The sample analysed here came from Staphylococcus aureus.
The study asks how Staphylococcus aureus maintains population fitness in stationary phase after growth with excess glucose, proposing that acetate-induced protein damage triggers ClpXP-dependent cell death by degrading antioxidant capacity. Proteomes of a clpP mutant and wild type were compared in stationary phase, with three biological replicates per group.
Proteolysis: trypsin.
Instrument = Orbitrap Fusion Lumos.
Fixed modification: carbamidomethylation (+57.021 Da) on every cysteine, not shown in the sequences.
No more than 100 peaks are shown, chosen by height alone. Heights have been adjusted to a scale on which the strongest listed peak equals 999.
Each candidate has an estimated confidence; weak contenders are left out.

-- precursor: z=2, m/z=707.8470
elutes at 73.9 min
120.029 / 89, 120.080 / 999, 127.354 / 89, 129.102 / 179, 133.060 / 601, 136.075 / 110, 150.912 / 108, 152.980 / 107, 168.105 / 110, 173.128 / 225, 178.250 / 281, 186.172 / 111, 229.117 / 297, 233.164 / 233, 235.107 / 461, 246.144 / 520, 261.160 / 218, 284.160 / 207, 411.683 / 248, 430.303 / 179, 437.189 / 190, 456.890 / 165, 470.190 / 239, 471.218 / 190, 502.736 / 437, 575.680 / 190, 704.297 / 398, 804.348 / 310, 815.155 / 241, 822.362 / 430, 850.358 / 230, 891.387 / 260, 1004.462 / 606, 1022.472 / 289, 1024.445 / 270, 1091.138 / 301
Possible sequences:
1. QDKDYATISFLN 90%
Elemental formula: C63H95N15O22; Monoisotopic mass: 1413.6776 Da; Error: +1.3 ppm; Intensity explained: 59%; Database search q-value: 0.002; Neutral mass: 1413.679 Da; Termini: one end was not made by the enzyme; Order not shown by the fragments: Q1-T7, I8-S9
Assignments: immonium F = 120.080, b9-H2O = 1004.462, y1 = 133.060, y2 = 246.144, int. YA = 235.107, b9-H2O 2+ = 502.736, b7 = 822.362, b7-H2O = 804.348, y2-NH3 = 229.117, b9 = 1022.472, b7 2+ = 411.683, b4-NH3 = 470.190, int. FL-CO = 233.164, int. FL = 261.160, immonium Y = 136.075